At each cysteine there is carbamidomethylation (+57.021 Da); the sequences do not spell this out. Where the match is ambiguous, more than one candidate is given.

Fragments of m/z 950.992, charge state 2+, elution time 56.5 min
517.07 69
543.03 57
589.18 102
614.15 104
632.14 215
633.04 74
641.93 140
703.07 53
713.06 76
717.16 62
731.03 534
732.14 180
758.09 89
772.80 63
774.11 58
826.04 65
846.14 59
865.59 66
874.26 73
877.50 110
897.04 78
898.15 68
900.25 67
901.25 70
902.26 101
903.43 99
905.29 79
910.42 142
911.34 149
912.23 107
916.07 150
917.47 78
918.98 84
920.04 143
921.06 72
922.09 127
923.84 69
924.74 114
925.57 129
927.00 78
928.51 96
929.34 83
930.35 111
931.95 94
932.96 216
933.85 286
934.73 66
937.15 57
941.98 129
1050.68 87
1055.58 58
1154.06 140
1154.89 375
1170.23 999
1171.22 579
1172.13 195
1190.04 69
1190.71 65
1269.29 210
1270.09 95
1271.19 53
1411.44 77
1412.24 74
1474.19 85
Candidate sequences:
#1 AAVDAGFVPNELQVGQTGK	good, 90%
Mods: none; Molecular formula: C83H133N23O28; Backbone bonds with an ion: 6 of 18; Residues the ladder does not order: A1-D4, A5-F7, P9-L12, G15-K19
Peak annotations: 589.18 -> y6+ | 614.15 -> b7-H2O+ | 632.14 -> b7+ | 633.04 -> b7+ isotope | 703.07 -> a8+ | 713.06 -> b8-H2O+ | 717.16 -> y7+ | 731.03 -> b8+ | 732.14 -> b8+ isotope | 772.80 -> y15++ | 1170.23 -> y11+ | 1171.22 -> y11+ isotope | 1269.29 -> y12+ | 1411.44 -> b14+ | 1412.24 -> b14+ isotope

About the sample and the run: Digestion: trypsin. Fragmentation technique: CID. Fragment tolerance: 0.5 m/z.